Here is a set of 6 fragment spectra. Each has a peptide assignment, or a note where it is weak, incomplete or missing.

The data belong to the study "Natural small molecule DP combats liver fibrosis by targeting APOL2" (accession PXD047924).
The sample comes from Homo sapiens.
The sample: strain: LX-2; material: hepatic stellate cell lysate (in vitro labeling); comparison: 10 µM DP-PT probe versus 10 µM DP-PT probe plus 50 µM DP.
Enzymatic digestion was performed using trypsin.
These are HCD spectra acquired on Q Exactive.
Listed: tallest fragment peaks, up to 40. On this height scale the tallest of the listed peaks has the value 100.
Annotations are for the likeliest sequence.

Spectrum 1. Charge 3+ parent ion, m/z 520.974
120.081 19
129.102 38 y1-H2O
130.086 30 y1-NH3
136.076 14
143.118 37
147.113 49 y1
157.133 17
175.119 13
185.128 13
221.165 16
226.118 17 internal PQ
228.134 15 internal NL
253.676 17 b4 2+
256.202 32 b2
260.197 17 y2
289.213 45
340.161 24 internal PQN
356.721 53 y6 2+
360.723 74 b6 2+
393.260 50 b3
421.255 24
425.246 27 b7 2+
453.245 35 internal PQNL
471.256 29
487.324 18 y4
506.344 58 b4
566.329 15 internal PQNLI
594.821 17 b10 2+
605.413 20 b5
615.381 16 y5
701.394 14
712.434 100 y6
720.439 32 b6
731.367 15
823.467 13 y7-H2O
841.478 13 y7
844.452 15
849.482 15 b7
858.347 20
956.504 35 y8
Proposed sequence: LK(me)HLVDEPQNLIK
Confidence in the match: high, 85%
Close rivals: nothing close
Bond coverage: 11 of 12
Protein: Albumin (ALB, P02769)
Order not fixed by the main ion series: L1-K2

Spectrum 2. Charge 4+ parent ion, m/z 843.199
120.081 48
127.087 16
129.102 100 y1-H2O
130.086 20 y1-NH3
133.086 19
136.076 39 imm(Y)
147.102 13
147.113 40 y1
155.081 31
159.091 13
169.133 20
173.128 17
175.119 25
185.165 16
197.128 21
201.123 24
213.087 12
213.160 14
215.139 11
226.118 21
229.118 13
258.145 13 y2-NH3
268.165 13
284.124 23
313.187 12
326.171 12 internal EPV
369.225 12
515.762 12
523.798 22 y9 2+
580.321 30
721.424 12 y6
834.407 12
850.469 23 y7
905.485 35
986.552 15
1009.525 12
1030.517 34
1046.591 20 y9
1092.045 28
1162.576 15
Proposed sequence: (carb)-DIKPQLELIEDEEKLKETEPVEAYVIQK
Confidence in the match: very low, 20%
Close rivals: DIK(carb)PQLELIEDEEKLKETEPVEAYVIQK, very low, 10%

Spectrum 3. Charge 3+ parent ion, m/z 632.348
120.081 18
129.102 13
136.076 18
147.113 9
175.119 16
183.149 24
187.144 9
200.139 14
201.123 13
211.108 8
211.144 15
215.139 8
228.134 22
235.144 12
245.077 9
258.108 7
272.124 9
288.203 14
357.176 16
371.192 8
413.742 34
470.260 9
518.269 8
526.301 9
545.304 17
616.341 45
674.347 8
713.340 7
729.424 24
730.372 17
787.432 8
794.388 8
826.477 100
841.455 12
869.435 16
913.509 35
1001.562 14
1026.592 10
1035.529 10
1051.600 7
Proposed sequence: not identified

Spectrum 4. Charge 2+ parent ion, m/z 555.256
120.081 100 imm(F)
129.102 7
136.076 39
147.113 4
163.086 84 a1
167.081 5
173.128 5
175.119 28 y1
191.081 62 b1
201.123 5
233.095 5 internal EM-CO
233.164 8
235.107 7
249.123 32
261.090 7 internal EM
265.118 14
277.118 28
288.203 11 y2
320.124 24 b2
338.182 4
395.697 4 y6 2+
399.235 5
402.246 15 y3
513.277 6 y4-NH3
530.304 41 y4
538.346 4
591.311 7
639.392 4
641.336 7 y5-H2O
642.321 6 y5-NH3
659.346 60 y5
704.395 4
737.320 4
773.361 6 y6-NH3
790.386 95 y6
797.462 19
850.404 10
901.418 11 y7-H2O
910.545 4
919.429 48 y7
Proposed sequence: (carb)-FEMEQNLR
Confidence in the match: high, 90%
Close rivals: nothing close
Bond coverage: 7 of 7
Protein: Keratin, type I cytoskeletal 9 (KRT9, P35527)
Order not fixed by the main ion series: none

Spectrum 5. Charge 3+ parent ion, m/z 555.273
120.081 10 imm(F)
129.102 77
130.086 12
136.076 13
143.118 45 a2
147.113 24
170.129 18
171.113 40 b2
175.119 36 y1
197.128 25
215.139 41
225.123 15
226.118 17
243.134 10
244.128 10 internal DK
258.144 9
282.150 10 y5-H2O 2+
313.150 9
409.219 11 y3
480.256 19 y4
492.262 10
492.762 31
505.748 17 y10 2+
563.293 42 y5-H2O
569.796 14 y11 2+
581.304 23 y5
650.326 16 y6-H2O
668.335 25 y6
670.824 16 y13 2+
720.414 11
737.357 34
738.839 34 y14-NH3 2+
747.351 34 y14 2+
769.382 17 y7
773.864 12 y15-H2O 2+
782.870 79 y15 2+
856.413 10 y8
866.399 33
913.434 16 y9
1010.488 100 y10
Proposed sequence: VAH(ox)SDKPGSTSTASFR
Confidence in the match: high, 90%
Close rivals: nothing close
Bond coverage: 13 of 15
Protein: Vesicle-associated membrane protein-associated protein A (VAPA, Q9P0L0)
Order not fixed by the main ion series: S4-D5, S14-F15

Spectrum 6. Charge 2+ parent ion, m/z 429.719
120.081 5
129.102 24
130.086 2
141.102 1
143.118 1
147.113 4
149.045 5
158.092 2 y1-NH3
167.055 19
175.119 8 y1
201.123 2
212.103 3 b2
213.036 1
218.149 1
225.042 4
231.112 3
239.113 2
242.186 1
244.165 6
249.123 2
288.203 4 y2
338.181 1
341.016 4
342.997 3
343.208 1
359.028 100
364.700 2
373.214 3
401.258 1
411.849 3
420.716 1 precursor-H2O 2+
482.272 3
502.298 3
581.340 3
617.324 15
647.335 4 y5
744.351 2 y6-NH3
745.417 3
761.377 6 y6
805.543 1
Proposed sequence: PNTEEIR
Confidence in the match: low, 55%
Close rivals: nothing close